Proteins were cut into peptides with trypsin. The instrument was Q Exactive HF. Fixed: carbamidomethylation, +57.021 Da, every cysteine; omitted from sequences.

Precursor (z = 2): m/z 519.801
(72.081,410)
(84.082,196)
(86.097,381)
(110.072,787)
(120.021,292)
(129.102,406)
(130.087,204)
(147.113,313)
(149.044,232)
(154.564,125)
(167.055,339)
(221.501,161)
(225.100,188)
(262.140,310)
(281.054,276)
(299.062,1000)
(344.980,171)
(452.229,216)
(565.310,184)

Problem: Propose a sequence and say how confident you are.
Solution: HSNILLVDK (prob. 99%)

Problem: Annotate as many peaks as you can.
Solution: imm(H) at 110.07, imm(V) at 72.08, y1-H2O at 129.10, imm(L/I) at 86.10, y1 at 147.11, y2 at 262.14, b4 at 452.23, y1-NH3 at 130.09, imm(K-NH3) at 84.08, b2 at 225.10, b5 at 565.31

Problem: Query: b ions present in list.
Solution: b2, b4 and b5.

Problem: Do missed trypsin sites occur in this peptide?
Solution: Missed sites: 0.

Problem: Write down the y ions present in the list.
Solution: y1 and y2.